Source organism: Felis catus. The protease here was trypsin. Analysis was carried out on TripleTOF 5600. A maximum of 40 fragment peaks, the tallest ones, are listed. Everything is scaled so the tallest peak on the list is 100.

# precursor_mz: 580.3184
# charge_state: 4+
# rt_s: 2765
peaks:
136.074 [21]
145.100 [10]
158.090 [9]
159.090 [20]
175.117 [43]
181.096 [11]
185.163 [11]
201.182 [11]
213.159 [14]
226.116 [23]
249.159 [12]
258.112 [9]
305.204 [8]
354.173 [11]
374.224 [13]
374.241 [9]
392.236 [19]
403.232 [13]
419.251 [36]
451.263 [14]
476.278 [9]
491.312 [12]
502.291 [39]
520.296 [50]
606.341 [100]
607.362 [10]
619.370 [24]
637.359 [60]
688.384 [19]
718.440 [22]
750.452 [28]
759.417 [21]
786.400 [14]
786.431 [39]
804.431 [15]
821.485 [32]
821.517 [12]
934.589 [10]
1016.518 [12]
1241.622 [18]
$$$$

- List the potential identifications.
  [iTRAQ8plex]-NTVVLFVPQQEAWVVER
Confidence in the match: 90%

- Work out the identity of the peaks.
  y1-NH3 at 158.09 | imm W at 159.09 | y1 at 175.12 | y3 at 403.23 | b1 at 419.25 | y4 at 502.29 | b2 at 520.30 | b3 at 619.37 | y5 at 688.38 | b4 at 718.44 | y6 at 759.42 | y8 at 1016.52 | y10 at 1241.62

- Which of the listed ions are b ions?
  b1, b2, b3 and b4.